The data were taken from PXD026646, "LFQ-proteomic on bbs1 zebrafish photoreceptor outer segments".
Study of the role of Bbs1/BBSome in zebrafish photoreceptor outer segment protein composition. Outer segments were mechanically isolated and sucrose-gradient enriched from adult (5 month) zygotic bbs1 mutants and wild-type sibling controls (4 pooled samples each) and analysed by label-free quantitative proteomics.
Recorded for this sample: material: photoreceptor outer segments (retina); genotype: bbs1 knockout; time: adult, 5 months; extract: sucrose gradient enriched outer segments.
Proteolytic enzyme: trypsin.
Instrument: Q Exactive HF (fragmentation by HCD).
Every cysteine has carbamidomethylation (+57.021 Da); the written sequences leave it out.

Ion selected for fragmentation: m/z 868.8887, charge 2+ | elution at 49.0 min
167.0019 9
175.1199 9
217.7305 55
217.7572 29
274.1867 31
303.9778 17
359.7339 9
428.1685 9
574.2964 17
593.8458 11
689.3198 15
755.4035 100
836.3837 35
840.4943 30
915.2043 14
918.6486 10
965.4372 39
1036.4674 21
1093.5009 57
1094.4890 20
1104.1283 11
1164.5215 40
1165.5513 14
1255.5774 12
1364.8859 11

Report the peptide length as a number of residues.
It has 16 residues.

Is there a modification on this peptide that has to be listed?
The answer is no.

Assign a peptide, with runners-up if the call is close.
{"ELSDQAGAEFDNADVR": 0.99}

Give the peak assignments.
1093.5009 (y_10+), 1164.5215 (y_11+), 965.4372 (y_8+), 836.3837 (y_7+), 274.1867 (y_2+), 1036.4674 (y_9+), 574.2964 (y_5+), 689.3198 (y_6+), 175.1199 (y_1+)

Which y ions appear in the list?
y1, y2, y5, y6, y7, y8, y9, y10 and y11.

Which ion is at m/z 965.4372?
m/z: 965.4372 | Ion: y_8+ | Description: the last 8 residues (EFDNADVR), charge 1+

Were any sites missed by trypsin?
The peptide contains none.